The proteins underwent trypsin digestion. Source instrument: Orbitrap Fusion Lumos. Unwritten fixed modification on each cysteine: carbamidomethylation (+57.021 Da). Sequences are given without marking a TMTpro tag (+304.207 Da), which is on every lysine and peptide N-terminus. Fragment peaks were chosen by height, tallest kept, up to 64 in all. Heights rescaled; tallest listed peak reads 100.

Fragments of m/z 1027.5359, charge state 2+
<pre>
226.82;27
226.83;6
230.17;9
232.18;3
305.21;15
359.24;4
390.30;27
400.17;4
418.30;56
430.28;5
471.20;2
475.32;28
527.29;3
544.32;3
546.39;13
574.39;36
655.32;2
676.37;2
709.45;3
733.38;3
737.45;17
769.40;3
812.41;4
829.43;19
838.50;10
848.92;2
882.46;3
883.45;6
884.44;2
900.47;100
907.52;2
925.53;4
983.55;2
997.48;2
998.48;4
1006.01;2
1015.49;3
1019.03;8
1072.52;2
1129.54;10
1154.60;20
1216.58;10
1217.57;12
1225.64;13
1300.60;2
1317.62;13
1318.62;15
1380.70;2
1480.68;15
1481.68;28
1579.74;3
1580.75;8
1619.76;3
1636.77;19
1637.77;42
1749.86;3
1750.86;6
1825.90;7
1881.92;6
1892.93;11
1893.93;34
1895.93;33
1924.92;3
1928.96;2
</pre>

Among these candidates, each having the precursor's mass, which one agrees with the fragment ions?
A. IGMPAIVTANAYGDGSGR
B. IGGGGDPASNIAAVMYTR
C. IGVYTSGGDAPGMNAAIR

Answer: C
Totals of matched b and y ions: 4 for A, 4 for B and 21 for C.

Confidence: 99%
Labelled peaks: 305.21 [cleaved tag]; 359.24 [y3]; 390.30 [a1]; 400.17 [int(PGMN)]; 418.30 [b1]; 430.28 [y4]; 471.20 [int(PGMNA)]; 475.32 [b2]; 527.29 [y5-NH3]; 544.32 [y5]; 546.39 [a3]; 574.39 [b3]; 709.45 [a4]; 737.45 [b4]; 812.41 [y8-NH3]; 829.43 [y8]; 838.50 [b5]; 883.45 [y9-NH3]; 900.47 [y9]; 907.52 [b6-H2O]; 925.53 [b6]; 997.48 [y10-H2O]; 998.48 [y10-NH3]; 1015.49 [y10]; 1019.03 [parent-NH3++]; 1072.52 [y11]; 1129.54 [y12]; 1154.60 [b9]; 1216.58 [y13]; 1217.57 [y13 M+1]; 1225.64 [b10]; 1300.60 [y14-NH3]; 1317.62 [y14]; 1318.62 [y14 M+1]; 1480.68 [y15]; 1579.74 [y16]; 1619.76 [y17-NH3]; 1636.77 [y17]